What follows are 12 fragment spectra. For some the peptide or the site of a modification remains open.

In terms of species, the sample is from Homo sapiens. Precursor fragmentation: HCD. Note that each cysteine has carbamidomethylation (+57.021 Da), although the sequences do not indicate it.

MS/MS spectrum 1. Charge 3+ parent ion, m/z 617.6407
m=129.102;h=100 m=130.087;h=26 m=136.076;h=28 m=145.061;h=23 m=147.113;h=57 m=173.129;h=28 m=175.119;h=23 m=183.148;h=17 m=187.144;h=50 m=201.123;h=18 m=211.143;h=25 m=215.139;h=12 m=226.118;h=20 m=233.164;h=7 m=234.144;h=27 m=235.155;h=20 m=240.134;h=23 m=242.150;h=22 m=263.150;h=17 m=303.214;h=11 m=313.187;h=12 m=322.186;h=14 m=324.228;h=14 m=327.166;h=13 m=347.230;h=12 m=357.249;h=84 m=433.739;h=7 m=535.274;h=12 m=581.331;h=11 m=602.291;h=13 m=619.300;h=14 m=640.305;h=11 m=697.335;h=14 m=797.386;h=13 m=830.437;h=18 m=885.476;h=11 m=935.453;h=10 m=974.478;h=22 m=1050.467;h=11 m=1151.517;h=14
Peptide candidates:
1. (+43.01)-TISINKTDGCHAYLSK (99%)
Mods: carbamylation on the N-terminus | Elemental formula: C78H127N23O27S | Monoisotopic mass: 1849.8992 Da | Protein match: Adenylyl cyclase-associated protein 1 (CAP1, Q01518) | Protein's organism: Homo sapiens | Precursor neutral mass: 1849.900 Da | Residues the ladder does not order: S3-I4, G9-H11, A12-Y13
Matched peaks: 147.113 is y1; 234.144 is y2; 347.230 is y3; 581.331 is y5; 935.453 is y8; 1050.467 is y9; 1151.517 is y10; 640.305 is y11(2+); 697.335 is y12(2+); 797.386 is y14(2+); 145.061 is b1; 129.102 is y1-H2O; 130.087 is y1-NH3; 240.134 is b2-H2O; 327.166 is b3-H2O; 136.076 is imm Y

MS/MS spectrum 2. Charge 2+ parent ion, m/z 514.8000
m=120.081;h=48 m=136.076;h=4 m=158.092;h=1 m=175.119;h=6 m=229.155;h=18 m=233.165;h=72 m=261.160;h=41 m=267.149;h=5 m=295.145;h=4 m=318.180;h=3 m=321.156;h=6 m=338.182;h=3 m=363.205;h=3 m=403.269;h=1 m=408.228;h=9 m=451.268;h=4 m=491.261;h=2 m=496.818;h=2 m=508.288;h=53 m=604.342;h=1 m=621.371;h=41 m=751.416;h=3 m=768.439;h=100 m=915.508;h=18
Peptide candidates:
1. LFFLGLYR (99%)
Mods: none | Elemental formula: C53H77N11O10 | Monoisotopic mass: 1027.5855 Da | Precursor neutral mass: 1027.585 Da | Residues the ladder does not order: none
Matched peaks: 175.119 is y1; 338.182 is y2; 451.268 is y3; 508.288 is y4; 621.371 is y5; 768.439 is y6; 915.508 is y7; 261.160 is b2; 408.228 is b3; 158.092 is y1-NH3; 321.156 is y2-NH3; 491.261 is y4-NH3; 604.342 is y5-NH3; 751.416 is y6-NH3; 233.165 is a2; 267.149 is internal FF-CO; 295.145 is internal FF; 318.180 is internal FLG; 120.081 is imm F; 136.076 is imm Y

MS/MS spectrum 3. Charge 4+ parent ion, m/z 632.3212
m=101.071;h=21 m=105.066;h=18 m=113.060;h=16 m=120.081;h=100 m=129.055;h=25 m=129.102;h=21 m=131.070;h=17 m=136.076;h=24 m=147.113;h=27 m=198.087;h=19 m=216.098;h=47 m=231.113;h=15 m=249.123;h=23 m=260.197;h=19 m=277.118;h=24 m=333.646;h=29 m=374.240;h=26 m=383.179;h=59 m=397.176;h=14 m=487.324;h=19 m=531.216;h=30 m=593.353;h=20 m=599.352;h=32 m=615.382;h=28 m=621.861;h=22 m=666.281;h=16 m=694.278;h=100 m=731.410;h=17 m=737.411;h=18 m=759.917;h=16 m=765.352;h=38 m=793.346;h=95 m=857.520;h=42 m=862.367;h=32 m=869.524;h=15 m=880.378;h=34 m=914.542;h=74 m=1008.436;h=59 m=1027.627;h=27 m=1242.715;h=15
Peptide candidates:
1. DSGRDYVSQFEGSALGKQ(+0.98)LNLKL (75%)
2. DSGRDYVSQFEGSALGKQLN(+0.98)LKL (10%)
3. DSGRDYVSQFEGSALGKQLNLKL as its M+1 isotope (5%)
Protein match: Apolipoprotein A-I (APOA1, P02647) | Protein's organism: Homo sapiens | Precursor neutral mass: 2525.256 Da
Matched peaks for the leading candidate: 260.197 is y2; 487.324 is y4; 531.216 is b5; 694.278 is b6; 793.346 is b7; 397.176 is b7(2+); 880.378 is b8; 1008.436 is b9; 862.367 is b8-H2O; 666.281 is a6; 765.352 is a7; 198.087 is internal SQ-H2O; 216.098 is internal SQ; 249.123 is internal FE-CO; 277.118 is internal FE; 101.071 is imm Q; 120.081 is imm F; 136.076 is imm Y

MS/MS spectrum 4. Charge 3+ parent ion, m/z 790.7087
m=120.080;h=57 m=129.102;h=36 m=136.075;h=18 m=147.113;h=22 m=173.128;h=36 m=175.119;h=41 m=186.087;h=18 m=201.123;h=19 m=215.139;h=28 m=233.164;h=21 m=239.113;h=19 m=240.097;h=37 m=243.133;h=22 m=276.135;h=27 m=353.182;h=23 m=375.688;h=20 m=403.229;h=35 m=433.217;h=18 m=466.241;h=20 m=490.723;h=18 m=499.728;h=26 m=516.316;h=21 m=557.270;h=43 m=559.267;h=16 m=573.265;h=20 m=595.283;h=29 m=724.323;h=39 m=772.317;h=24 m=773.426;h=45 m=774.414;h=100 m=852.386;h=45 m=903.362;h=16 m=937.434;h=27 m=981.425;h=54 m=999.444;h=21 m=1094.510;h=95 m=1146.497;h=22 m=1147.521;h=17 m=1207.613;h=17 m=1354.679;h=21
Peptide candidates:
1. QQLFNHTM(+15.99)FILEQEEYQR (99%)
Mods: oxidation on M8 | Elemental formula: C105H156N28O33S | Monoisotopic mass: 2369.1110 Da | Precursor neutral mass: 2369.104 Da | Residues the ladder does not order: Q1-I10, Y16-Q17
Matched peaks: 175.119 is y1; 466.241 is y3; 595.283 is y4; 724.323 is y5; 852.386 is y6; 981.425 is y7; 1094.510 is y8; 239.113 is b2-H2O; 240.097 is b2-NH3; 353.182 is b3-NH3; 375.688 is b6-H2O(2+); 499.728 is b8-H2O(2+); 1146.497 is b9-NH3; 573.265 is b9-H2O(2+); 215.139 is internal LE-CO; 243.133 is internal LE; 120.080 is imm F; 136.075 is imm Y

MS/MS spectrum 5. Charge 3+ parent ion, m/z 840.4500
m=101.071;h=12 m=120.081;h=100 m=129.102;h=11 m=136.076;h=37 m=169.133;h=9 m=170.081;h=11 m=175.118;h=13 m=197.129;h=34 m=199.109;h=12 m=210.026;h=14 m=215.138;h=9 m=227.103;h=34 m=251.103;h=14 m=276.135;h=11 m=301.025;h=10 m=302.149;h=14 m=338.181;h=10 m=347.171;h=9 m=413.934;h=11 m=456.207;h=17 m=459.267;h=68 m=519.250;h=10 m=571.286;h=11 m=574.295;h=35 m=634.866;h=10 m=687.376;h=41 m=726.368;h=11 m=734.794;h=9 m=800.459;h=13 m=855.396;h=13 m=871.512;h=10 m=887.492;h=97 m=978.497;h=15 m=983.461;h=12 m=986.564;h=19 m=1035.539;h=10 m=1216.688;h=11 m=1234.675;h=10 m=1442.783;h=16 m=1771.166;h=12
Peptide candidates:
1. ATFAQALQFVPETQVSLLDNGLR as its M+1 isotope (90%)
Mods: none | Elemental formula: C113H180N30O35 | Monoisotopic mass: 2517.3227 Da | Protein match: Cytochrome b-c1 complex subunit 1, mitochondrial (UQCRC1, P31930) | Protein's organism: Homo sapiens | Precursor neutral mass: 2518.328 Da (M+1 peak) | Residues the ladder does not order: A1-Q5, A6-F9, V10-Q14, N20-L22
Matched peaks: 175.118 is y1; 459.267 is y4; 574.295 is y5; 687.376 is y6; 800.459 is y7; 887.492 is y8; 986.564 is y9; 519.250 is b5; 978.497 is b9; 302.149 is b3-H2O; 169.133 is internal VP-CO; 197.129 is internal VP; 199.109 is internal PE-CO; 227.103 is internal PE; 276.135 is internal QF; 347.171 is internal FAQ; 456.207 is internal PETQ; 101.071 is imm Q; 120.081 is imm F

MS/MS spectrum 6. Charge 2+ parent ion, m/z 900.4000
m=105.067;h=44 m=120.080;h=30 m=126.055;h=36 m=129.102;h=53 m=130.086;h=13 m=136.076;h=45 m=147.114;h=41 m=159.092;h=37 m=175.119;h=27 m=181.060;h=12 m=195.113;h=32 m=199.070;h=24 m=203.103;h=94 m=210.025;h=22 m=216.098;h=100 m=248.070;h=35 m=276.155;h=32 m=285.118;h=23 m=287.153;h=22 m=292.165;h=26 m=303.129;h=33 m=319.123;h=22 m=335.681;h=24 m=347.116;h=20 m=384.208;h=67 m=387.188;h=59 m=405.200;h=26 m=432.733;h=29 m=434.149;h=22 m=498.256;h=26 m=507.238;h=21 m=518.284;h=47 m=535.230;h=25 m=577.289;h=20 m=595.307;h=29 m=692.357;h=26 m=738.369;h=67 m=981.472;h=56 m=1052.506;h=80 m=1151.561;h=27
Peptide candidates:
1. SQSCWVAGWGYIEEK (90%)
Mods: only the fixed ones | Elemental formula: C81H114N20O25S | Monoisotopic mass: 1798.7985 Da | Protein match: Acrosin (ACR, P10323) | Protein's organism: Homo sapiens | Precursor neutral mass: 1798.785 Da | Residues the ladder does not order: S1-Q2, C4-V6, G8-W9, G10-Y11
Matched peaks: 147.114 is y1; 276.155 is y2; 405.200 is y3; 518.284 is y4; 738.369 is y6; 981.472 is y8; 1052.506 is y9; 216.098 is b2; 303.129 is b3; 129.102 is y1-H2O; 130.086 is y1-NH3; 387.188 is y3-H2O; 199.070 is b2-NH3; 285.118 is b3-H2O; 248.070 is internal SC; 319.123 is internal CW-CO; 347.116 is internal CW; 434.149 is internal SCW; 136.076 is imm Y; 159.092 is imm W

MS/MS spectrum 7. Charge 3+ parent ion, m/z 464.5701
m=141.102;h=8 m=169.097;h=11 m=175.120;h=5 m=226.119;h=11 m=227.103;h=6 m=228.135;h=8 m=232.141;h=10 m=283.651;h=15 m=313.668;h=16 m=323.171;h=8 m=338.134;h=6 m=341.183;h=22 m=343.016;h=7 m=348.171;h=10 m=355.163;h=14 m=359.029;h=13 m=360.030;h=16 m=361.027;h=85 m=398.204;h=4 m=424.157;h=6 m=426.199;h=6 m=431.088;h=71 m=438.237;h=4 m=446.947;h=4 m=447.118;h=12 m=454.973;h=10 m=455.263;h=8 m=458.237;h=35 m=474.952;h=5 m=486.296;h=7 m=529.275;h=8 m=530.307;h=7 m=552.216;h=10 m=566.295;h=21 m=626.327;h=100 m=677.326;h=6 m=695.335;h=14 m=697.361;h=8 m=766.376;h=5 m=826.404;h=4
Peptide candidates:
1. PATAPQEAPAPEGR (99%)
Mods: none | Elemental formula: C59H94N18O21 | Monoisotopic mass: 1390.6841 Da | Protein match: Zinc finger protein 428 (ZNF428, Q96B54) | Protein's organism: Homo sapiens | Precursor neutral mass: 1390.688 Da | Residues the ladder does not order: P1-A2, T3-A4, P11-E12
Matched peaks: 175.120 is y1; 232.141 is y2; 458.237 is y4; 529.275 is y5; 626.327 is y6; 313.668 is y6(2+); 697.361 is y7; 826.404 is y8; 169.097 is b2; 341.183 is b4; 438.237 is b5; 566.295 is b6; 695.335 is b7; 766.376 is b8; 323.171 is b4-H2O; 677.326 is b7-H2O; 141.102 is a2; 226.119 is internal PQ; 227.103 is internal PE; 355.163 is internal PQE; 398.204 is internal TAPQ; 426.199 is internal APQE

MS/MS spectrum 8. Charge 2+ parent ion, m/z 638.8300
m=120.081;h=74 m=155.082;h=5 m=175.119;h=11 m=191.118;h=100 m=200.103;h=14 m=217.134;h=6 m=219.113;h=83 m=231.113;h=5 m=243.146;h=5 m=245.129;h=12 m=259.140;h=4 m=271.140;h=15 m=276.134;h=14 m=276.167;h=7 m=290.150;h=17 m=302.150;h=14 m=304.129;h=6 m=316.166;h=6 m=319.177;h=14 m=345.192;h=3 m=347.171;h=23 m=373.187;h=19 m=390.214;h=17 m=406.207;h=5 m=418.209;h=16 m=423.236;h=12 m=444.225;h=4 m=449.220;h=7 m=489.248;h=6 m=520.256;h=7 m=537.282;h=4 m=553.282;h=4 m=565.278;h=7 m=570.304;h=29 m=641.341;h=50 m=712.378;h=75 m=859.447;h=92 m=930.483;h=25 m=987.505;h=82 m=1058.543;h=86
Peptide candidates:
1. AFAGAFAAFFTR (99%)
Mods: none | Elemental formula: C63H85N15O14 | Monoisotopic mass: 1275.6400 Da | Protein match: Transketolase-like protein 2 (TKTL2, Q9H0I9) | Protein's organism: Homo sapiens | Precursor neutral mass: 1275.645 Da | Residues the ladder does not order: A1-F2
Matched peaks: 175.119 is y1; 276.167 is y2; 423.236 is y3; 570.304 is y4; 641.341 is y5; 712.378 is y6; 859.447 is y7; 930.483 is y8; 987.505 is y9; 1058.543 is y10; 219.113 is b2; 290.150 is b3; 347.171 is b4; 418.209 is b5; 565.278 is b6; 259.140 is y2-NH3; 406.207 is y3-NH3; 553.282 is y4-NH3; 191.118 is a2; 319.177 is a4; 390.214 is a5; 537.282 is a6; 200.103 is internal AGA; 276.134 is internal FAG; 120.081 is imm F

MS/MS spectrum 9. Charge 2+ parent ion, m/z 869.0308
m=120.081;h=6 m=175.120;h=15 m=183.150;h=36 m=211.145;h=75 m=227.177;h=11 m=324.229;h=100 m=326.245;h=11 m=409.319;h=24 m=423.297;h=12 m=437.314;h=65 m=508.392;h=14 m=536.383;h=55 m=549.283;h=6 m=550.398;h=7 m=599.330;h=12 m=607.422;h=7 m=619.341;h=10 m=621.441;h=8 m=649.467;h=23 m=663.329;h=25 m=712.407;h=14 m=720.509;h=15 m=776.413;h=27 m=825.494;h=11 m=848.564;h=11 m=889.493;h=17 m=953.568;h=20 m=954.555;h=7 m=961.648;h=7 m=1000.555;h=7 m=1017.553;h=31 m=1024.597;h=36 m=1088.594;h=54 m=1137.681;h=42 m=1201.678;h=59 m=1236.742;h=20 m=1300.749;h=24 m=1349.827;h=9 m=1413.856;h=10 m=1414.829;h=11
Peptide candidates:
1. PLLLVLAQLINM(+15.99)NLR (99%)
Mods: oxidation on M12 | Elemental formula: C79H141N21O20S | Monoisotopic mass: 1736.0382 Da | Protein match: UDP-glucose:glycoprotein glucosyltransferase 1 (UGGT1, Q9NYU2) | Protein's organism: Homo sapiens | Precursor neutral mass: 1736.047 Da | Residues the ladder does not order: P1-L2, M12-L14
Matched peaks: 175.120 is y1; 549.283 is y4; 663.329 is y5; 776.413 is y6; 889.493 is y7; 1017.553 is y8; 1088.594 is y9; 1201.678 is y10; 1300.749 is y11; 211.145 is b2; 324.229 is b3; 437.314 is b4; 536.383 is b5; 649.467 is b6; 720.509 is b7; 848.564 is b8; 961.648 is b9; 599.330 is y5-CH4SO; 825.494 is y7-CH4SO; 1024.597 is y9-CH4SO; 1137.681 is y10-CH4SO; 1236.742 is y11-CH4SO; 1349.827 is y12-CH4SO; 183.150 is a2; 409.319 is a4; 227.177 is internal LL; 326.245 is internal LLV

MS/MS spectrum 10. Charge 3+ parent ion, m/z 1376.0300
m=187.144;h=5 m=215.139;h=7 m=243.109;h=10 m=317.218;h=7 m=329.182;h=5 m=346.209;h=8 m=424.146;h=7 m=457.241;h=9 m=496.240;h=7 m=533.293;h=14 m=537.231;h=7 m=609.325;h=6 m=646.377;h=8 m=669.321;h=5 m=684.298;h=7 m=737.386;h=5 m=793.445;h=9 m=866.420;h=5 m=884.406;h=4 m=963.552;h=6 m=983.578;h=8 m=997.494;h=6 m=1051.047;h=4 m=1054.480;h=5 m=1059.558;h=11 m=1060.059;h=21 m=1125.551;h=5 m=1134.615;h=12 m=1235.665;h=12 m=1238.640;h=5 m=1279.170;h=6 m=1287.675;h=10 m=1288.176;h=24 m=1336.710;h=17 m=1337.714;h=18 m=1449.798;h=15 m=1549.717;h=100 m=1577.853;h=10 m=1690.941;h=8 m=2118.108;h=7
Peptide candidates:
1. EAQIHEGFQELLRTLNQPDSQLQLTTGNGLFLSEGLK as its M+1 isotope (30%)
2. EAQIHEGFQELLRTLN(+0.98)QPDSQLQLTTGNGLFLSEGLK (15%)
3. EAQ(+0.98)IHEGFQELLRTLNQPDSQLQLTTGNGLFLSEGLK (15%)
4. EAQIHEGFQELLRTLNQ(+0.98)PDSQLQLTTGNGLFLSEGLK (15%)
Precursor neutral mass: 4125.068 Da (M+1 peak)
Matched peaks for the leading candidate: 317.218 is y3; 533.293 is y5; 646.377 is y6; 793.445 is y7; 963.552 is y9; 1134.615 is y11; 1235.665 is y12; 1336.710 is y13; 1449.798 is y14; 1577.853 is y15; 1690.941 is y16; 2118.108 is y20; 1059.558 is y20(2+); 1287.675 is y24(2+); 609.325 is y12-H2O(2+); 1051.047 is y20-NH3(2+); 1279.170 is y24-NH3(2+); 329.182 is internal TLN; 457.241 is internal TLNQ; 669.321 is internal PDSQLQ; 1060.059 is y20(2+) 13C; 1288.176 is y24(2+) 13C; 1337.714 is y13 13C

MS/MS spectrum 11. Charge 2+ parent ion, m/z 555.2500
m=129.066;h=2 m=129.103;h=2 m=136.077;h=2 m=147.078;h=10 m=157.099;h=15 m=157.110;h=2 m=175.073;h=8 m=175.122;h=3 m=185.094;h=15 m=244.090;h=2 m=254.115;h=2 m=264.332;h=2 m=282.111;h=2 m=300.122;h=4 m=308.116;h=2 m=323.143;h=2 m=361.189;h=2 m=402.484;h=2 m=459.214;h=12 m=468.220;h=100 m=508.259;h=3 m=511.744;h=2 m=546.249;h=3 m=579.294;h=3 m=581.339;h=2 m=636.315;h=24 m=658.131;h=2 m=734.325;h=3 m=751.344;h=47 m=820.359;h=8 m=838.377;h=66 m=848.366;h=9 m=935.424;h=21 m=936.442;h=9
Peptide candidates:
1. SSPSN(+0.98)GAFGER (99%)
Mods: deamidation on N5 | Elemental formula: C45H68N14O19 | Monoisotopic mass: 1108.4785 Da | Protein match: T-box transcription factor TBX15 (TBX15, Q96SF7) | Protein's organism: Homo sapiens | Precursor neutral mass: 1108.485 Da | Residues the ladder does not order: G9-E10
Matched peaks: 175.122 is y1; 361.189 is y3; 508.259 is y4; 579.294 is y5; 636.315 is y6; 751.344 is y7; 838.377 is y8; 935.424 is y9; 468.220 is y9(2+); 511.744 is y10(2+); 175.073 is b2; 157.110 is y1-H2O; 734.325 is y7-NH3; 820.359 is y8-H2O; 459.214 is y9-H2O(2+); 254.115 is b3-H2O; 147.078 is a2; 546.249 is p-H2O(2+); 129.066 is internal GA; 157.099 is internal SP-CO; 185.094 is internal SP; 282.111 is internal PSN(+0.98)-H2O; 300.122 is internal PSN(+0.98)

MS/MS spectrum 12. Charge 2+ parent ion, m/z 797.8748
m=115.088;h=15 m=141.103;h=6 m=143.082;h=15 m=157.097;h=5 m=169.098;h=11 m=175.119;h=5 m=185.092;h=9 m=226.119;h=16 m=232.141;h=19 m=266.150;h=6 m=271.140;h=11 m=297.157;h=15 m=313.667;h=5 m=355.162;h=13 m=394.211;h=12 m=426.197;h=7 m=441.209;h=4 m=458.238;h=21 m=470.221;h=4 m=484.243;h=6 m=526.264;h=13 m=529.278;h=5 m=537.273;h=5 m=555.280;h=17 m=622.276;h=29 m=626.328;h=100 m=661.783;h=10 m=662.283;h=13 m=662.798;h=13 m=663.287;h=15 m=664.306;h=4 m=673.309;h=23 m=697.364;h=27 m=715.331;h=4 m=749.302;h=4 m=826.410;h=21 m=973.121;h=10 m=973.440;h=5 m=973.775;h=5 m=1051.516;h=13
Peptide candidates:
1. (+43.01)-CPATAPQEAPAPEGR (90%)
Mods: carbamylation on the N-terminus | Elemental formula: C65H103N21O24S | Monoisotopic mass: 1593.7206 Da | Protein match: Zinc finger protein 428 (ZNF428, Q96B54) | Protein's organism: Homo sapiens | Precursor neutral mass: 1593.735 Da | Residues the ladder does not order: C1-A5, P6-Q7, P12-E13
Matched peaks: 175.119 is y1; 232.141 is y2; 458.238 is y4; 529.278 is y5; 626.328 is y6; 697.364 is y7; 826.410 is y8; 1051.516 is y10; 526.264 is y10(2+); 441.209 is y4-NH3; 141.103 is internal PA-CO; 169.098 is internal PA; 226.119 is internal PQ; 266.150 is internal PAP; 297.157 is internal APQ; 355.162 is internal PQE; 426.197 is internal APQE